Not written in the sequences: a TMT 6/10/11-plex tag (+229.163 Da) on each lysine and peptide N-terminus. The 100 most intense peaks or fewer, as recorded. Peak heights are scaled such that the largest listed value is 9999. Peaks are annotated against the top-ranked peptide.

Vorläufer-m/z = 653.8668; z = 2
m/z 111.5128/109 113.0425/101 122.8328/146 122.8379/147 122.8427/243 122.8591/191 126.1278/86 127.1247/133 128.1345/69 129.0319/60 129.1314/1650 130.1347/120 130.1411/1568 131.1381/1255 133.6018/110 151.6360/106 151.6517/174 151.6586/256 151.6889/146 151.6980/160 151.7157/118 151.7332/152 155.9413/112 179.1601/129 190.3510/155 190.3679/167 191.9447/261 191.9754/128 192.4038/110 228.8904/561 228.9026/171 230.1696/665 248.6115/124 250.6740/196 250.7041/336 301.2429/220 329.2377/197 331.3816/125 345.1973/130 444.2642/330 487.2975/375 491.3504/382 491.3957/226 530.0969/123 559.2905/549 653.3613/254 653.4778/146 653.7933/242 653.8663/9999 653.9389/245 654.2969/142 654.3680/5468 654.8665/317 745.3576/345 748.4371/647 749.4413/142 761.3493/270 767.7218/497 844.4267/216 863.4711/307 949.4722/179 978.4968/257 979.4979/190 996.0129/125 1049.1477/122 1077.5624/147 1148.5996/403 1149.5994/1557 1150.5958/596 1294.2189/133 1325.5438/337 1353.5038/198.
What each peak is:
m/z 126.1278: tag reporter
m/z 127.1247: tag reporter
m/z 128.1345: tag reporter
m/z 129.1314: tag reporter
m/z 130.1347: tag reporter
m/z 130.1411: tag reporter
m/z 131.1381: tag reporter
m/z 230.1696: intact tag
m/z 301.2429: a1
m/z 329.2377: b1
m/z 444.2642: b2
m/z 559.2905: b3
m/z 653.8663: precursor^2+
m/z 654.3680: precursor^2+ isotope
m/z 654.8665: precursor^2+ 2nd isotope
m/z 745.3576: b5
m/z 748.4371: y5
m/z 749.4413: y5 isotope
m/z 844.4267: b6
m/z 863.4711: y6
m/z 978.4968: y7
m/z 979.4979: y7 isotope
Peptide matches: {"VDDGEVSK": "confident, 99%"}
Mods: only the fixed ones | Monoisotopic mass: 1305.7182 Da | Error: +0.7 ppm | Intensity explained: 68% | Backbone bonds with an ion: 5 of 7 | Protein match: Glutamine--fructose-6-phosphate aminotransferase [isomerizing] (glmS, A0AAP8J3B0) | Measured neutral mass: 1305.719 Da | Residues the ladder does not order: G4-E5, S7-K8

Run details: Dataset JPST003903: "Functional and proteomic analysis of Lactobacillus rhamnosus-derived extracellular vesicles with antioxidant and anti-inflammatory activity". The sample derives from Lacticaseibacillus rhamnosus. Conditions of this sample: strain: BS-Pro-8 (KCTC 15876BP); material: bacterial vesicles (extracellular vesicles and cell-derived vesicles, pooled); method: TMT 6-plex, nano-LC C18, Orbitrap Exploris 480; tmt channels: extracellular vesicles and cell-derived vesicles. Protein cleavage by trypsin. Precursors were fragmented using HCD.